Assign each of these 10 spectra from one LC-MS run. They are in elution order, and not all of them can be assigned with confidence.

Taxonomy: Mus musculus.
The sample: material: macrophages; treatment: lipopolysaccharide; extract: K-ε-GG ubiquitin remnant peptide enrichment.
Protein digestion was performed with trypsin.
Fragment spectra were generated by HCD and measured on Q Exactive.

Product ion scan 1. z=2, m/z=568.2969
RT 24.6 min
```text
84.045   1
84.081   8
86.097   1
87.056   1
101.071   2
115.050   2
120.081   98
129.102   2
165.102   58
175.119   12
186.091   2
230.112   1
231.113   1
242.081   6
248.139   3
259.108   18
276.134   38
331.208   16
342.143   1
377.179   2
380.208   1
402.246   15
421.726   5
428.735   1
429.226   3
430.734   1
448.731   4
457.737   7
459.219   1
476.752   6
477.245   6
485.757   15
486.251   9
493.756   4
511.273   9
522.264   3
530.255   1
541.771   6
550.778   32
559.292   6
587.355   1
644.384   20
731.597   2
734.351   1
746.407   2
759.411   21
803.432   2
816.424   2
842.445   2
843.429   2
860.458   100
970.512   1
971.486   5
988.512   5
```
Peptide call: FQTDK[GG]AGVR (prob. 0.99)
PTMs: a diglycine remnant of ubiquitin on K5
Calculated mass: 1134.5782 Da
Error: +0.9 ppm
Backbone bonds with an ion: 7 of 8
Fragment matches:
```text
84.045   1 (imm Q-NH3)
84.081   8 (none)
86.097   1 (none)
87.056   1 (none)
101.071   2 (imm Q)
115.050   2 (none)
120.081   98 (imm F)
129.102   2 (none)
165.102   58 (none)
175.119   12 (y1)
186.091   2 (none)
230.112   1 (QT internal)
231.113   1 (none)
242.081   6 (none)
248.139   3 (a2)
259.108   18 (b2-NH3)
276.134   38 (b2)
331.208   16 (y3)
342.143   1 (none)
377.179   2 (b3)
380.208   1 (y6++)
402.246   15 (y4)
421.726   5 (y7-H2O++)
428.735   1 (none)
429.226   3 (none)
430.734   1 (y7++)
448.731   4 (none)
457.737   7 (none)
459.219   1 (TDK[GG] internal)
476.752   6 (none)
477.245   6 (none)
485.757   15 (y8-H2O++)
486.251   9 (y8-NH3++)
493.756   4 (none)
511.273   9 (none)
522.264   3 (none)
530.255   1 (TDK[GG]A internal)
541.771   6 (none)
550.778   32 (none)
559.292   6 (precursor-H2O++)
587.355   1 (none)
644.384   20 (y5)
731.597   2 (none)
734.351   1 (b5)
746.407   2 (none)
759.411   21 (y6)
803.432   2 (none)
816.424   2 (none)
842.445   2 (y7-H2O)
843.429   2 (y7-NH3)
860.458   100 (y7)
970.512   1 (y8-H2O)
971.486   5 (y8-NH3)
988.512   5 (y8)
```

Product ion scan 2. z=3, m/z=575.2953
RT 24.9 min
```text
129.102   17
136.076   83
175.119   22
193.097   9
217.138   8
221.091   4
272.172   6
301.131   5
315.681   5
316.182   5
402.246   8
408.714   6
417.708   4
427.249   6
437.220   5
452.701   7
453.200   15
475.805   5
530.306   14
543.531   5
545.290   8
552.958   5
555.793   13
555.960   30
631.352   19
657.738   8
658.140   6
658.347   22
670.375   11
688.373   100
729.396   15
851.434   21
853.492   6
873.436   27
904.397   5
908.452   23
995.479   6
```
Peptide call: KK[GG]DTAASGYGTQNIR (prob. 0.95) or K[GG]KDTAASGYGTQNIR (prob. 0.05)
PTMs: a diglycine remnant of ubiquitin on K2
Calculated mass: 1722.8649 Da
Error: -0.5 ppm
Backbone bonds with an ion: 9 of 14
Fragment matches for the first candidate:
```text
129.102   17 (none)
136.076   83 (imm Y)
175.119   22 (y1)
193.097   9 (GY-CO internal)
217.138   8 (none)
221.091   4 (GY internal)
272.172   6 (none)
301.131   5 (none)
315.681   5 (none)
316.182   5 (y5++)
402.246   8 (y3)
408.714   6 (b7++)
417.708   4 (y7-NH3++)
427.249   6 (none)
437.220   5 (b8++)
452.701   7 (none)
453.200   15 (none)
475.805   5 (none)
530.306   14 (y4)
543.531   5 (none)
545.290   8 (none)
552.958   5 (none)
555.793   13 (none)
555.960   30 (none)
631.352   19 (y5)
657.738   8 (none)
658.140   6 (none)
658.347   22 (b5)
670.375   11 (y6-H2O)
688.373   100 (y6)
729.396   15 (b6)
851.434   21 (y7)
853.492   6 (none)
873.436   27 (b8)
904.397   5 (none)
908.452   23 (y8)
995.479   6 (y9)
```

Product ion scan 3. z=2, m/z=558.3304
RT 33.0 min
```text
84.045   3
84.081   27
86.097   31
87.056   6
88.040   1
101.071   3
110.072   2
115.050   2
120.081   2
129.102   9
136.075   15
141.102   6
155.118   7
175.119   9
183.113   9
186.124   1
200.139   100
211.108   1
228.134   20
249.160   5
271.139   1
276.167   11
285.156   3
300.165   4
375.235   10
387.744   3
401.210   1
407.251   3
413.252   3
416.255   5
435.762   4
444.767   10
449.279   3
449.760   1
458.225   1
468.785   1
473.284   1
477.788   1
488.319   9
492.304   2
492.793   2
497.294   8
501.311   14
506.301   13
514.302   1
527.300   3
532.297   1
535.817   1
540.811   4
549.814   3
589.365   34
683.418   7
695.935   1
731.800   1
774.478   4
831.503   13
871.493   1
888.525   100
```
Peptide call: NIGK[GG]TLVTR (prob. 0.99)
PTMs: a diglycine remnant of ubiquitin on K4
Calculated mass: 1114.6459 Da
Error: +0.4 ppm
Backbone bonds with an ion: 8 of 8
Fragment matches:
```text
84.045   3 (none)
84.081   27 (none)
86.097   31 (imm L/I)
87.056   6 (a1)
88.040   1 (none)
101.071   3 (none)
110.072   2 (none)
115.050   2 (none)
120.081   2 (none)
129.102   9 (none)
136.075   15 (none)
141.102   6 (none)
155.118   7 (none)
175.119   9 (y1)
183.113   9 (none)
186.124   1 (none)
200.139   100 (a2)
211.108   1 (b2-NH3)
228.134   20 (b2)
249.160   5 (none)
271.139   1 (none)
276.167   11 (y2)
285.156   3 (b3)
300.165   4 (GK[GG] internal)
375.235   10 (y3)
387.744   3 (none)
401.210   1 (none)
407.251   3 (y6-H2O++)
413.252   3 (IGK[GG] internal)
416.255   5 (y6++)
435.762   4 (y7-H2O++)
444.767   10 (y7++)
449.279   3 (none)
449.760   1 (none)
458.225   1 (none)
468.785   1 (none)
473.284   1 (none)
477.788   1 (none)
488.319   9 (y4)
492.304   2 (y8-H2O++)
492.793   2 (y8-NH3++)
497.294   8 (none)
501.311   14 (y8++)
506.301   13 (none)
514.302   1 (none)
527.300   3 (none)
532.297   1 (none)
535.817   1 (none)
540.811   4 (none)
549.814   3 (precursor-NH3++)
589.365   34 (y5)
683.418   7 (none)
695.935   1 (none)
731.800   1 (none)
774.478   4 (none)
831.503   13 (y6)
871.493   1 (y7-NH3)
888.525   100 (y7)
```

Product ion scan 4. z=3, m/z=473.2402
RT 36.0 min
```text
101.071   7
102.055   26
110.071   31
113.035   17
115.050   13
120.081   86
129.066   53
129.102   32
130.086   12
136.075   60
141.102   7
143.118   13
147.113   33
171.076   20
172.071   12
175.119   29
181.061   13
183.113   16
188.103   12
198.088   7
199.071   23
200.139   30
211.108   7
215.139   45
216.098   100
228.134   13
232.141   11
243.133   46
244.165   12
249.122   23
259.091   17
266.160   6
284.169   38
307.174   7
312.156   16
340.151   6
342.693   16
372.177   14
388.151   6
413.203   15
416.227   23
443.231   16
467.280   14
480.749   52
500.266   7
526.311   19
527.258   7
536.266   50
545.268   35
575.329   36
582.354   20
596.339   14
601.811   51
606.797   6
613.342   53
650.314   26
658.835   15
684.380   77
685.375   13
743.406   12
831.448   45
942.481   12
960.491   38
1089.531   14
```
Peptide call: TNLEEFASK[GG]HK (prob. 0.99)
PTMs: a diglycine remnant of ubiquitin on K9
Calculated mass: 1416.6997 Da
Error: -0.7 ppm
Backbone bonds with an ion: 10 of 10
Fragment matches:
```text
101.071   7 (none)
102.055   26 (imm E)
110.071   31 (imm H)
113.035   17 (none)
115.050   13 (none)
120.081   86 (imm F)
129.066   53 (none)
129.102   32 (y1-H2O)
130.086   12 (y1-NH3)
136.075   60 (none)
141.102   7 (none)
143.118   13 (none)
147.113   33 (y1)
171.076   20 (none)
172.071   12 (none)
175.119   29 (none)
181.061   13 (none)
183.113   16 (none)
188.103   12 (a2)
198.088   7 (b2-H2O)
199.071   23 (b2-NH3)
200.139   30 (NL-CO internal)
211.108   7 (none)
215.139   45 (LE-CO internal)
216.098   100 (b2)
228.134   13 (NL internal)
232.141   11 (none)
243.133   46 (LE internal)
244.165   12 (none)
249.122   23 (none)
259.091   17 (EE internal)
266.160   6 (y2-H2O)
284.169   38 (y2)
307.174   7 (y4++)
312.156   16 (b3-NH3)
340.151   6 (none)
342.693   16 (y5++)
372.177   14 (LEE internal)
388.151   6 (none)
413.203   15 (none)
416.227   23 (y6++)
443.231   16 (none)
467.280   14 (none)
480.749   52 (y7++)
500.266   7 (none)
526.311   19 (y3)
527.258   7 (none)
536.266   50 (y8-H2O++)
545.268   35 (y8++)
575.329   36 (none)
582.354   20 (none)
596.339   14 (none)
601.811   51 (y9++)
606.797   6 (none)
613.342   53 (y4)
650.314   26 (y10-NH3++)
658.835   15 (y10++)
684.380   77 (y5)
685.375   13 (none)
743.406   12 (none)
831.448   45 (y6)
942.481   12 (y7-H2O)
960.491   38 (y7)
1089.531   14 (y8)
```

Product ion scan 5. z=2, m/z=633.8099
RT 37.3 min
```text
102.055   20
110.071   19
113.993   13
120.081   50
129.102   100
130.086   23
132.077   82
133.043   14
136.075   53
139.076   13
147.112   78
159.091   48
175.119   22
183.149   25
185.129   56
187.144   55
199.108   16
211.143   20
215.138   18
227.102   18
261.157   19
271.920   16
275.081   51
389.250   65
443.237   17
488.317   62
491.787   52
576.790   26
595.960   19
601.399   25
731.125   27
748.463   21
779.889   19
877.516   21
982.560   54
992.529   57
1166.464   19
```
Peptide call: NC[Carbamidomethyl]DEFLVK[GG]K (prob. 0.99)
PTMs: carbamidomethylation on C2 and a diglycine remnant of ubiquitin on K8
Calculated mass: 1265.6074 Da
Error: -1.7 ppm
Backbone bonds with an ion: 8 of 8
Fragment matches:
```text
102.055   20 (imm E)
110.071   19 (none)
113.993   13 (none)
120.081   50 (imm F)
129.102   100 (y1-H2O)
130.086   23 (y1-NH3)
132.077   82 (none)
133.043   14 (imm C(cam))
136.075   53 (none)
139.076   13 (none)
147.112   78 (y1)
159.091   48 (none)
175.119   22 (none)
183.149   25 (none)
185.129   56 (none)
187.144   55 (none)
199.108   16 (none)
211.143   20 (none)
215.138   18 (none)
227.102   18 (none)
261.157   19 (none)
271.920   16 (none)
275.081   51 (b2)
389.250   65 (y2)
443.237   17 (none)
488.317   62 (y3)
491.787   52 (none)
576.790   26 (y8++)
595.960   19 (none)
601.399   25 (y4)
731.125   27 (none)
748.463   21 (y5)
779.889   19 (none)
877.516   21 (y6)
982.560   54 (none)
992.529   57 (y7)
1166.464   19 (none)
```

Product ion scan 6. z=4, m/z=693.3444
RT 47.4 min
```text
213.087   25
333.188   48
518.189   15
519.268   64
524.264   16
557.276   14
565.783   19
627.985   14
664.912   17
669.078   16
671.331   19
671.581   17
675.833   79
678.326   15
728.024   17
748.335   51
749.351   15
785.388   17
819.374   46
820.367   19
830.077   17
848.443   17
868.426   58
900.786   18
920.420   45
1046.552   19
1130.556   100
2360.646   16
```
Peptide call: APDSWEIK[GG]DNNKKPLTANDWASR (prob. 0.30) or APDSWEIKDNNK[GG]KPLTANDWASR (prob. 0.30) or APDSWEIKDNNKK[GG]PLTANDWASR (prob. 0.25)
Fragment matches for the first candidate:
```text
213.087   25 (PD internal)
333.188   48 (y3)
518.189   15 (DSWE internal)
519.268   64 (y4)
524.264   16 (none)
557.276   14 (none)
565.783   19 (y10++)
627.985   14 (none)
664.912   17 (none)
669.078   16 (none)
671.331   19 (none)
671.581   17 (none)
675.833   79 (none)
678.326   15 (none)
728.024   17 (none)
748.335   51 (y6)
749.351   15 (none)
785.388   17 (none)
819.374   46 (y7)
820.367   19 (none)
830.077   17 (none)
848.443   17 (none)
868.426   58 (none)
900.786   18 (none)
920.420   45 (y8)
1046.552   19 (none)
1130.556   100 (y10)
2360.646   16 (none)
```

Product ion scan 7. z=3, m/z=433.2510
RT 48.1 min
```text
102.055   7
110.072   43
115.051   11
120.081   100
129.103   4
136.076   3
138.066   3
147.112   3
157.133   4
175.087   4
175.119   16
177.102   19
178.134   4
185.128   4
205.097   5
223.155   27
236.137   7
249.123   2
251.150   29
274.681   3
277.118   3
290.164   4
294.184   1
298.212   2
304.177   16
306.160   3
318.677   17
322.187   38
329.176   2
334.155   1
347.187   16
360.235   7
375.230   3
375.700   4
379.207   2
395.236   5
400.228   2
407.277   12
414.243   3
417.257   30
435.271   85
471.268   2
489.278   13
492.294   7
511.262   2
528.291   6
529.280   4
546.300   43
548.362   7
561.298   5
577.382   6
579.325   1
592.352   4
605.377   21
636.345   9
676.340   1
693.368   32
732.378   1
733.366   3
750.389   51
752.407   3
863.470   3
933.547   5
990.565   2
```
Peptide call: HIALLGFEK[GG]R (prob. 0.99)
PTMs: a diglycine remnant of ubiquitin on K9
Calculated mass: 1296.7303 Da
Error: +0.7 ppm
Backbone bonds with an ion: 8 of 9
Fragment matches:
```text
102.055   7 (imm E)
110.072   43 (imm H)
115.051   11 (none)
120.081   100 (imm F)
129.103   4 (none)
136.076   3 (none)
138.066   3 (none)
147.112   3 (none)
157.133   4 (IA-CO internal)
175.087   4 (none)
175.119   16 (y1)
177.102   19 (GF-CO internal)
178.134   4 (none)
185.128   4 (IA internal)
205.097   5 (GF internal)
223.155   27 (a2)
236.137   7 (none)
249.123   2 (FE-CO internal)
251.150   29 (b2)
274.681   3 (b5++)
277.118   3 (FE internal)
290.164   4 (none)
294.184   1 (b6-H2O++)
298.212   2 (IAL internal)
304.177   16 (b3-H2O)
306.160   3 (none)
318.677   17 (none)
322.187   38 (b3)
329.176   2 (none)
334.155   1 (none)
347.187   16 (y4++)
360.235   7 (none)
375.230   3 (none)
375.700   4 (y5++)
379.207   2 (none)
395.236   5 (none)
400.228   2 (y2-NH3)
407.277   12 (a4)
414.243   3 (none)
417.257   30 (y2)
435.271   85 (b4)
471.268   2 (none)
489.278   13 (none)
492.294   7 (none)
511.262   2 (none)
528.291   6 (y3-H2O)
529.280   4 (none)
546.300   43 (y3)
548.362   7 (none)
561.298   5 (none)
577.382   6 (a6)
579.325   1 (none)
592.352   4 (none)
605.377   21 (b6)
636.345   9 (none)
676.340   1 (y4-NH3)
693.368   32 (y4)
732.378   1 (y5-H2O)
733.366   3 (y5-NH3)
750.389   51 (y5)
752.407   3 (none)
863.470   3 (y6)
933.547   5 (none)
990.565   2 (none)
```

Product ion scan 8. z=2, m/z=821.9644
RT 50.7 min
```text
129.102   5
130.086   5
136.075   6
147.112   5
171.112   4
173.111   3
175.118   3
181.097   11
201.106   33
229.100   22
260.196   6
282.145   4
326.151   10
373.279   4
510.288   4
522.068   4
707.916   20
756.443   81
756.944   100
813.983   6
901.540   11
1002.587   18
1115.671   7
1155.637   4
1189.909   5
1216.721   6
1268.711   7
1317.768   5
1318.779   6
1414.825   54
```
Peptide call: MPPTTLTSK[GG]AQLLK (prob. 0.99)
PTMs: a diglycine remnant of ubiquitin on K9
Calculated mass: 1641.9124 Da
Error: +1.1 ppm
Backbone bonds with an ion: 10 of 13
Fragment matches:
```text
129.102   5 (y1-H2O)
130.086   5 (y1-NH3)
136.075   6 (none)
147.112   5 (y1)
171.112   4 (none)
173.111   3 (none)
175.118   3 (none)
181.097   11 (none)
201.106   33 (a2)
229.100   22 (b2)
260.196   6 (y2)
282.145   4 (none)
326.151   10 (b3)
373.279   4 (y3)
510.288   4 (PPTTL internal)
522.068   4 (none)
707.916   20 (y12++)
756.443   81 (y13++)
756.944   100 (y13++ isotope)
813.983   6 (none)
901.540   11 (y7)
1002.587   18 (y8)
1115.671   7 (y9)
1155.637   4 (none)
1189.909   5 (none)
1216.721   6 (y10)
1268.711   7 (none)
1317.768   5 (y11)
1318.779   6 (y11 isotope)
1414.825   54 (y12)
```

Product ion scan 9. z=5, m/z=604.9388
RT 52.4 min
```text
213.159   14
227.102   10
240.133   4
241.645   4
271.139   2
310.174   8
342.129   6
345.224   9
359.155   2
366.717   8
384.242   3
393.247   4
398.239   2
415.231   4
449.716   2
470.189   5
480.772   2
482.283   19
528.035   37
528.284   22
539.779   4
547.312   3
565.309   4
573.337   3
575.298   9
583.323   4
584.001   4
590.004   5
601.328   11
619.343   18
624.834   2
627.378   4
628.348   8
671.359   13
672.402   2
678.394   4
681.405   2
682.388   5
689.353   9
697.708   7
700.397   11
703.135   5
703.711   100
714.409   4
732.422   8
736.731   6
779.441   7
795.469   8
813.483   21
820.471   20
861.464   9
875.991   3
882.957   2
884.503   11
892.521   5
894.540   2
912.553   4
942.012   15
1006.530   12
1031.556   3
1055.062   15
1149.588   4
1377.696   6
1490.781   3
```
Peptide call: IVTK[GG]ASVVPEDQPLRLEAVEIHHGIR (prob. 0.99)
PTMs: a diglycine remnant of ubiquitin on K4
Calculated mass: 3019.6567 Da
Error: +0.3 ppm
Backbone bonds with an ion: 17 of 25
Fragment matches:
```text
213.159   14 (b2)
227.102   10 (PE internal)
240.133   4 (none)
241.645   4 (y4++)
271.139   2 (none)
310.174   8 (y5++)
342.129   6 (PED internal)
345.224   9 (y3)
359.155   2 (none)
366.717   8 (y6++)
384.242   3 (none)
393.247   4 (none)
398.239   2 (b7-H2O++)
415.231   4 (TK[GG]A internal)
449.716   2 (none)
470.189   5 (PEDQ internal)
480.772   2 (y8++)
482.283   19 (y4)
528.035   37 (none)
528.284   22 (none)
539.779   4 (none)
547.312   3 (y14+++)
565.309   4 (none)
573.337   3 (none)
575.298   9 (none)
583.323   4 (b15+++)
584.001   4 (none)
590.004   5 (y15+++)
601.328   11 (precursor-H2O^5)
619.343   18 (y5)
624.834   2 (none)
627.378   4 (b5)
628.348   8 (y16+++)
671.359   13 (y17+++)
672.402   2 (none)
678.394   4 (none)
681.405   2 (none)
682.388   5 (none)
689.353   9 (none)
697.708   7 (none)
700.397   11 (none)
703.135   5 (none)
703.711   100 (y18+++)
714.409   4 (b6)
732.422   8 (y6)
736.731   6 (y19+++)
779.441   7 (none)
795.469   8 (b7-H2O)
813.483   21 (b7)
820.471   20 (y14++)
861.464   9 (y7)
875.991   3 (y15-NH3++)
882.957   2 (none)
884.503   11 (y15++)
892.521   5 (none)
894.540   2 (b8-H2O)
912.553   4 (b8)
942.012   15 (y16++)
1006.530   12 (y17++)
1031.556   3 (y9)
1055.062   15 (y18++)
1149.588   4 (none)
1377.696   6 (none)
1490.781   3 (none)
```

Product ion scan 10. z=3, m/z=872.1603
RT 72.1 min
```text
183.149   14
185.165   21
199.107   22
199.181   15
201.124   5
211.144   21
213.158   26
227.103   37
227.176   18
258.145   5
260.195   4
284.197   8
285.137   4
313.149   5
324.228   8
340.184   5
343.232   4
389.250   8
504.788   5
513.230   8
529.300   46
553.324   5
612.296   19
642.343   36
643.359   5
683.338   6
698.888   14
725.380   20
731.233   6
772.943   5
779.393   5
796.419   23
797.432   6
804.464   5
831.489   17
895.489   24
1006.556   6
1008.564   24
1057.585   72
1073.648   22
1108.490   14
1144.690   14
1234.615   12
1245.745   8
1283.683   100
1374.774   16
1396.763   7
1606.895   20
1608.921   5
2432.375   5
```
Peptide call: VIAPTNAEVLPILPEPESLELK[GG]K (prob. 0.80) or VIAPTNAEVLPILPEPESLELKK[GG] (prob. 0.10)
Fragment matches for the first candidate:
```text
183.149   14 (LP-CO internal)
185.165   21 (a2)
199.107   22 (PT internal)
199.181   15 (IL-CO internal)
201.124   5 (SL internal)
211.144   21 (LP internal)
213.158   26 (b2)
227.103   37 (PE internal)
227.176   18 (IL internal)
258.145   5 (none)
260.195   4 (none)
284.197   8 (b3)
285.137   4 (none)
313.149   5 (PTN internal)
324.228   8 (LPI internal)
340.184   5 (LPE internal)
343.232   4 (none)
389.250   8 (y2)
504.788   5 (none)
513.230   8 (PTNAE internal)
529.300   46 (y8++)
553.324   5 (none)
612.296   19 (PTNAEV internal)
642.343   36 (y10++)
643.359   5 (none)
683.338   6 (none)
698.888   14 (y11++)
725.380   20 (none)
731.233   6 (none)
772.943   5 (none)
779.393   5 (b8-NH3)
796.419   23 (b8)
797.432   6 (none)
804.464   5 (none)
831.489   17 (y6)
895.489   24 (b9)
1006.556   6 (none)
1008.564   24 (b10)
1057.585   72 (y8)
1073.648   22 (none)
1108.490   14 (none)
1144.690   14 (none)
1234.615   12 (none)
1245.745   8 (none)
1283.683   100 (y10)
1374.774   16 (none)
1396.763   7 (y11)
1606.895   20 (y13)
1608.921   5 (none)
2432.375   5 (none)
```